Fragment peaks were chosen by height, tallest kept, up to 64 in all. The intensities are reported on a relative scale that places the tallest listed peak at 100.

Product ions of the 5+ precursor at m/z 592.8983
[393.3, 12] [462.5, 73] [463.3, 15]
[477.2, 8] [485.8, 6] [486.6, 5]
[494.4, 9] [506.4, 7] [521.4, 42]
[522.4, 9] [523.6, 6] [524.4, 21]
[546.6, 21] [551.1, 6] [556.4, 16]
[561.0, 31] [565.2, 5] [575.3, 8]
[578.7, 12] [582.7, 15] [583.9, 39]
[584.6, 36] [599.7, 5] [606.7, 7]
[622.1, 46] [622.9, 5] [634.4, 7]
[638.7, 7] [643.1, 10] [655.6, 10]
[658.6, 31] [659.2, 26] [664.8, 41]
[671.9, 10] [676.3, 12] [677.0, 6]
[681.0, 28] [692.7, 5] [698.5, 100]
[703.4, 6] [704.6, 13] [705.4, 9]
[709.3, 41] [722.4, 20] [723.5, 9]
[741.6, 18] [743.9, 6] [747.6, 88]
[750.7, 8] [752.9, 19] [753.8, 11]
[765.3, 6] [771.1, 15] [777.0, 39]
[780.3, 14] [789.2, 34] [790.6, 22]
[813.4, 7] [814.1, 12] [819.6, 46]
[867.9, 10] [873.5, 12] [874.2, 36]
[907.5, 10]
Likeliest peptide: KITYSEFTQLIHDFHEEHALQAFR
Reliability: firm
PTMs: none | Monoisotopic mass: 2959.4617 Da | Precursor error: -2.2 ppm | Precursor neutral mass: 2959.455 Da
What each peak is: 393.3 y3, 485.8 b8^2+, 506.4 b4, 521.4 y4, 522.4 y4 isotope, 575.3 b5-H2O or b14^3+, 634.4 y5, 722.4 b6, 723.5 b6 isotope, 789.2 b13^2+

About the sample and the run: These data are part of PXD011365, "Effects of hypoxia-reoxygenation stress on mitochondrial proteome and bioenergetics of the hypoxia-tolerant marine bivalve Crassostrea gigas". The sample under study is from Magallana gigas. Conditions of this sample: material: gill mitochondria. Proteins were subjected to digestion with trypsin. MS/MS fragmentation: CID. Fragment tolerance: 0.5 m/z.